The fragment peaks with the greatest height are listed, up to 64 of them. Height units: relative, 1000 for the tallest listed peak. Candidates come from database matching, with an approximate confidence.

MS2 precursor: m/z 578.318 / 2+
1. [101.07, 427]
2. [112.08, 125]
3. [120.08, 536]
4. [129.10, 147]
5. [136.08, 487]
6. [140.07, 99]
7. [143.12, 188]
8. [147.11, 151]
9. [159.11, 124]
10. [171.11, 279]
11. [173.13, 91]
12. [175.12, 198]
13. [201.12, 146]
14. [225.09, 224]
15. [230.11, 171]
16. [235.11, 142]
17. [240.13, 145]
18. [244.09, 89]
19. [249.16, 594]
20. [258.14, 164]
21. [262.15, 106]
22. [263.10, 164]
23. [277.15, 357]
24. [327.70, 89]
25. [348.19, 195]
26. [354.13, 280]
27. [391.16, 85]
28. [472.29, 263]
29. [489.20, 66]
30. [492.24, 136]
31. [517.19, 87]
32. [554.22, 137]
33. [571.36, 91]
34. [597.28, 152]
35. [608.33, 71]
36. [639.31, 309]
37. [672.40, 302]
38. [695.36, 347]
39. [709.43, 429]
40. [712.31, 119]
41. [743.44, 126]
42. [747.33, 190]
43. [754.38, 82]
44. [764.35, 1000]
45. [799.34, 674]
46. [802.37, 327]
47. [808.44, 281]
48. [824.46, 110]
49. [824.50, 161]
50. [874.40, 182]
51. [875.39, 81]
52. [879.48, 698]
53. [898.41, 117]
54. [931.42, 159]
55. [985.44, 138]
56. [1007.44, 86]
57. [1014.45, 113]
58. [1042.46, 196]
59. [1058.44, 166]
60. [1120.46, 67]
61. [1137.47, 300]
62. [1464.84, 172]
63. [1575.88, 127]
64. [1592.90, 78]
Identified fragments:
  147.11 y1
  608.33 y6
  695.36 y7
  808.44 y8
  879.48 y9
  277.15 b2
  348.19 b3
  129.10 y1-H2O
  249.16 a2
  136.08 imm Y
Candidate sequences:
- LYALSTTATSK, very strong
Monoisotopic mass: 1154.6183 Da
Share of listed intensity explained: 24%
Backbone bonds with an ion: 5 of 10
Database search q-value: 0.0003

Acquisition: The sample under study is from Nicotiana benthamiana. Recorded for this sample: material: leaf nuclear fractions and isolated Cajal bodies; extract: fluorescence-activated sorted nuclei and particles, crosslink reversed; method: label-free, Orbitrap Exploris 480, top20 HCD; pooled peak list. Digestion: trypsin. The software merged each recognised isotope cluster into one peak at charge 1.